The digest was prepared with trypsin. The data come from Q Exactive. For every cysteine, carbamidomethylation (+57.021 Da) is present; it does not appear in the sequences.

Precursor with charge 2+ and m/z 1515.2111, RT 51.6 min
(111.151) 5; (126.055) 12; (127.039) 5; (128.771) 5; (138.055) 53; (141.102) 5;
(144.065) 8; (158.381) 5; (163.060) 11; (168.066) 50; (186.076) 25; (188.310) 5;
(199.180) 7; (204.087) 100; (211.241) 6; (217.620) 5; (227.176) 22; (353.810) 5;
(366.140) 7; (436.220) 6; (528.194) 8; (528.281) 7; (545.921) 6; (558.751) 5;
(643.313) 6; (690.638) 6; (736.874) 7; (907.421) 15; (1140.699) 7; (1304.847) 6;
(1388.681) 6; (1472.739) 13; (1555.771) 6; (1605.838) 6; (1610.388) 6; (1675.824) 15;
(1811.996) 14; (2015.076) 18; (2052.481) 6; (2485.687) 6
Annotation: 528.281: y4 | 643.313: y5 +D | 907.421: y7 +TY | 1472.739: y13 | 736.874: y13++ | 227.176: b2 +IL | 199.180: a2 | 138.055: ox HexNAc fragment | 144.065: ox HexNAc fragment | 168.066: ox HexNAc-2H2O | 186.076: ox HexNAc-H2O | 204.087: ox HexNAc | 366.140: ox HexHexNAc | 528.194: ox Hex2HexNAc | 1811.996: Y0 | 2015.076: Y1
Sequence: ILIPALGN(+1216.42)ITYDFSFK isolated at M+1, highly likely, 90%
PTMs: an N-glycan of composition HexNAc2Hex5 on N8
Chemical formula: C134H210N20O58
Theoretical neutral mass: 3027.4098 Da
Bonds covered: 5 of 15